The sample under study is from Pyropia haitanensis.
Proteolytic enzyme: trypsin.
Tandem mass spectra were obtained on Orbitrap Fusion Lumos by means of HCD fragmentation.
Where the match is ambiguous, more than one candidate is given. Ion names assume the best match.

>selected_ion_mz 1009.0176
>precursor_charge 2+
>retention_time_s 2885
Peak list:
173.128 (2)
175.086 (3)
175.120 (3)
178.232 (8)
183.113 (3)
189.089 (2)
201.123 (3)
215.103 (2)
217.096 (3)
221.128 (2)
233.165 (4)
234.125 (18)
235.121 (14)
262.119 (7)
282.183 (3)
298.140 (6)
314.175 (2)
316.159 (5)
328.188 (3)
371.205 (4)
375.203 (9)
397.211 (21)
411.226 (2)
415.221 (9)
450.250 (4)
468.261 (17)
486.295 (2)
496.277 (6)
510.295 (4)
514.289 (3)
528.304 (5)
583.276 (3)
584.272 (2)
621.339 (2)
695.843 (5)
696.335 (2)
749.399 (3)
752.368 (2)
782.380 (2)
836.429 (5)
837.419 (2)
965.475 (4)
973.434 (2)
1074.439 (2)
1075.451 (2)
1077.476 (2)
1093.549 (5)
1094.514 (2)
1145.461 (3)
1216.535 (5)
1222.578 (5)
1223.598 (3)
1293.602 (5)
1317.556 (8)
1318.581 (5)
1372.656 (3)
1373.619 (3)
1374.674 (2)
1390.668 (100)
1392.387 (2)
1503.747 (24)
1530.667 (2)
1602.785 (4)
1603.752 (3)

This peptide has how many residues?
A total of 19 residues.

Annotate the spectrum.
y1 175.120
y5 621.339
y7 749.399
y8 836.429
y9 965.475
y11 1222.578
y12 1293.602
y13 1390.668
y13(2+) 695.843
y14 1503.747
b2 215.103
b3 314.175
b4 415.221
b5 514.289
y13-H2O 1372.656
b4-H2O 397.211
b5-H2O 496.277
a5 486.295
int VT-CO 173.128
int VT-H2O 183.113
int VT 201.123
int LPA 282.183
int PAE 298.140
int LPAE 411.226

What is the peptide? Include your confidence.
VDVTVLPAEQESGAGEFLR
Reliability: 0.99
Not ruled out: none in contention

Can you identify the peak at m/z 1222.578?
Assignment for m/z 1222.578: y11, i.e. the last 11 residues (EQESGAGEFLR), charge 1+.